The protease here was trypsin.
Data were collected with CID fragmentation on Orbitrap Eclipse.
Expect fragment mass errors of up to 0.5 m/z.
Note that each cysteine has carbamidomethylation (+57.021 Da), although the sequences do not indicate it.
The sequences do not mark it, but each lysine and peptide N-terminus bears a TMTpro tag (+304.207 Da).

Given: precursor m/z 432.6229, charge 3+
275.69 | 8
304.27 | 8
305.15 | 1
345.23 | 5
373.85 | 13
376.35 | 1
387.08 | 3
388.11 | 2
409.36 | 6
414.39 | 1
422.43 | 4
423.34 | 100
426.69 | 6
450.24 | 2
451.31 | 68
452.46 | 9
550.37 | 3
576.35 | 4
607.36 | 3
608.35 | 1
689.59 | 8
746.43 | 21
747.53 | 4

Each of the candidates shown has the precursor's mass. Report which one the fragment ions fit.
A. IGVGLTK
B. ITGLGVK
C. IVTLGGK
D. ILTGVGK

(B)
b and y ions matched in the spectrum: 1 for A, 8 for B, 1 for C and 4 for D.

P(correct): 99%
Peak assignments: {"275.69": "y2++", "304.27": "y3++", "345.23": "b4++", "373.85": "b5++", "423.34": "b6++", "426.69": "prec-H2O+++", "451.31": "y1", "452.46": "y1 13C", "550.37": "y2", "576.35": "b3", "607.36": "y3", "608.35": "y3 13C", "689.59": "b4", "746.43": "b5", "747.53": "b5 13C"}